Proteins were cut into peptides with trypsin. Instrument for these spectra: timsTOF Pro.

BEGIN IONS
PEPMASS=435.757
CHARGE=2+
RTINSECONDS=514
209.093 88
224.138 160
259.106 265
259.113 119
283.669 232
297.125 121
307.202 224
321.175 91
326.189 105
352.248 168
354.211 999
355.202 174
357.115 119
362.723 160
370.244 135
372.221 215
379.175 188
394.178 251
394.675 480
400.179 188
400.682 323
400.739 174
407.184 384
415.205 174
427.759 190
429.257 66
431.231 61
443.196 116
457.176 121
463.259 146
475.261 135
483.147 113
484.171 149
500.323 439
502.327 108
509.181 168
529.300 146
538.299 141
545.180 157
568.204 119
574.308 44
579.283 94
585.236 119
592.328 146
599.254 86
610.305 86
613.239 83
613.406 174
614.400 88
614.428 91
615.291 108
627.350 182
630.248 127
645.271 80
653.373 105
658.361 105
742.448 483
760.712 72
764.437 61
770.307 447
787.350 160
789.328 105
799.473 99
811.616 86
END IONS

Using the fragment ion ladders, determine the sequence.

From precursor m/z 435.757 and charge 2+, the neutral mass comes to 869.499 Da.

y series, read from the C-terminus, beginning at water plus a proton (19.018):
y(n) 372.221: +353.203 = unidentified residues
y(n) 500.323: +128.102 = K
y(n) 613.406: +113.083 = L/I
y(n) 742.448: +129.042 = E
y(n) 799.473: +57.025 = G
From the end of the y ladder to the whole peptide (MH+): 71.03 = A

That gives AGELK<353.203>; these steps do not settle the rest. L stands for leucine or isoleucine, which have the same mass.

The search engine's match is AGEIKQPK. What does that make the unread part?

353.203: QPK, 353.206 by calculation
Peptide mass: 869.497 Da (calculated).

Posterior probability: 99%
Assignments: y3+ (372.221) | y4+ (500.323) | y5+ (613.406) | y6+ (742.448) | y7+ (799.473) | b6+ (627.350) | y3-NH3+ (355.202) | y6-H2O++ (362.723)